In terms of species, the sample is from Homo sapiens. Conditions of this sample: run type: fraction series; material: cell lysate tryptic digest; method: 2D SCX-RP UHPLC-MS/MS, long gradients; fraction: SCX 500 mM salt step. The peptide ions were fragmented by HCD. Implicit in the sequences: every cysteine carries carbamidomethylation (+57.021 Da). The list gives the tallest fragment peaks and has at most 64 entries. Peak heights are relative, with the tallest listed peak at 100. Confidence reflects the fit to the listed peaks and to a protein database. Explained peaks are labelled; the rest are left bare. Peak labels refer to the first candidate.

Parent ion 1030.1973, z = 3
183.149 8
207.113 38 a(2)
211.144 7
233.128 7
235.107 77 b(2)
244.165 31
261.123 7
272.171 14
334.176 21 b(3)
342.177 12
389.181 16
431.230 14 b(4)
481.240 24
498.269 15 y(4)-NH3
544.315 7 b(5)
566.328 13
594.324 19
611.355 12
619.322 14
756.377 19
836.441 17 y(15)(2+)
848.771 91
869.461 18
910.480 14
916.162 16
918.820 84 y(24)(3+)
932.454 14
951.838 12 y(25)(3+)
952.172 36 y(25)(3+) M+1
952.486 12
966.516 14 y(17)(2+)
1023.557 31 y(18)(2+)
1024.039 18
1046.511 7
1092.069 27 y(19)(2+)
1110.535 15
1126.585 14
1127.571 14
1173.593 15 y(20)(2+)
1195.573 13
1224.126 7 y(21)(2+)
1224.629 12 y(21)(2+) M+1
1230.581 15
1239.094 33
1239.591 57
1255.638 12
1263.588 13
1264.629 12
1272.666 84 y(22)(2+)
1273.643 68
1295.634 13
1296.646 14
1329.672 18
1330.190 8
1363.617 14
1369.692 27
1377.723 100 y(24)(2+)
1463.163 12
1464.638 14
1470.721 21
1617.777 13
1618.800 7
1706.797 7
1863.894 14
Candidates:
- AYVPLPTYHNLFPDSMTATQLLVPSRR selected as M+1 (prob. 90%)
PTMs: none | Elemental formula: C141H219N37O39S | Explained intensity: 42% | Bonds covered: 10 of 26 | Organism: Homo sapiens